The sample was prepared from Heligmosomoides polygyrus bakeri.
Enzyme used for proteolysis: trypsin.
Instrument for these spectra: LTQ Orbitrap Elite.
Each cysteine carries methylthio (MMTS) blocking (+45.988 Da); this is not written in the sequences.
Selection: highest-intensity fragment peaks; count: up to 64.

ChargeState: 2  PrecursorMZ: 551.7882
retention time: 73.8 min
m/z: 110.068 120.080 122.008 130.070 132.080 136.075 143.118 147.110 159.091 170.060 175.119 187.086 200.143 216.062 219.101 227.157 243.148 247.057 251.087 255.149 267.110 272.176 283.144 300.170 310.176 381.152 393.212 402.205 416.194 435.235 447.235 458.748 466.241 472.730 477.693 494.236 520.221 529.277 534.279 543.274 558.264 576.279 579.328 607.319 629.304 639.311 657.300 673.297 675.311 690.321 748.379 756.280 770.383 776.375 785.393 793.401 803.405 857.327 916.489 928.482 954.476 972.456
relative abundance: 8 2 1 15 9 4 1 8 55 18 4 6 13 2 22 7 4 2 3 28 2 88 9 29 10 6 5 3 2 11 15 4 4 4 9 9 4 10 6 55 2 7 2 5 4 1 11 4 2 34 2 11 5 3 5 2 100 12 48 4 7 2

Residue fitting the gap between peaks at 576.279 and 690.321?
A residue mass of 114.043, that of asparagine (N), matches the observed gap of 114.042.

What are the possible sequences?
WLINEHYK
Chance of being right: 99%
Runners-up: none close

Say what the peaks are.
- 803.41: y6
- 272.18: a2
- 543.27: precursor-NH3²⁺
- 159.09: W immonium
- 916.49: y7
- 690.32: y5
- 300.17: b2
- 447.24: y3
- 310.18: y2
- 494.24: INEH internal
- 576.28: y4
- 381.15: NEH internal
- 785.39: y6-H2O
- 458.75: y7²⁺
- 673.30: y5-NH3
- 136.08: Y immonium
- 402.21: y6²⁺
- 776.38: b6-NH3
- 267.11: EH internal
- 793.40: b6
- 558.26: y4-H2O
- 639.31: b5-NH3

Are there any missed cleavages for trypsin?
No, none.

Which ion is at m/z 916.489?
m/z 916.489: y7, the last 7 residues (LINEHYK), charge 1+.

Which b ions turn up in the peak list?
b2 and b6.

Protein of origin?
Metalloendopeptidase (HPBE_LOCUS16642, A0A183G4Z8), residues 742 to 749.